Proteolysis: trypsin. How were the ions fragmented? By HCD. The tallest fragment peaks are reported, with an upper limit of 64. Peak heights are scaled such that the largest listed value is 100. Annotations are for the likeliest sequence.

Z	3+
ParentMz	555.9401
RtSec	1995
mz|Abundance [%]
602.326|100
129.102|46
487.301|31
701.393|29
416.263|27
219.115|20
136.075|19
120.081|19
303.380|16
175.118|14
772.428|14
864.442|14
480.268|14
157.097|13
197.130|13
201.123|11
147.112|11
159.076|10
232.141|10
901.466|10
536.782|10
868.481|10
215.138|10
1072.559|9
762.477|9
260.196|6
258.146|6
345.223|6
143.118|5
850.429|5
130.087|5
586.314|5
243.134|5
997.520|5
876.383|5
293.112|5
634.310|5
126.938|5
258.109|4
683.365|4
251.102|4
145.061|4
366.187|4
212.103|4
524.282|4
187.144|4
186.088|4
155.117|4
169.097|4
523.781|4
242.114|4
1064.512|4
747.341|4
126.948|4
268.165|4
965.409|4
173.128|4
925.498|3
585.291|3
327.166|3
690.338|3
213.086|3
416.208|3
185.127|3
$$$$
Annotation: 129.102 a(2) | 136.075 immonium Y | 157.097 b(2) | 159.076 int SA | 173.128 int VT-CO | 175.118 y(1) | 185.127 int AL | 201.123 int VT | 232.141 y(2) | 258.109 int AAD | 258.146 b(3) | 293.112 int YE | 327.166 b(4)-H2O | 345.223 y(3) | 416.208 b(5) | 416.263 y(4) | 487.301 y(5) | 585.291 y(6)-NH3 | 602.326 y(6) | 701.393 y(7) | 747.341 b(8)-H2O | 772.428 y(8) | 876.383 b(9)-H2O | 901.466 y(9) | 965.409 b(10)
Possible identities:
#1 GVTSAADYEAVN[+0.9840]AALGR - 0.50
#2 GVTSAADYEAVN[+0.9840]AAIGR - 0.50
Measured neutral mass: 1664.798 Da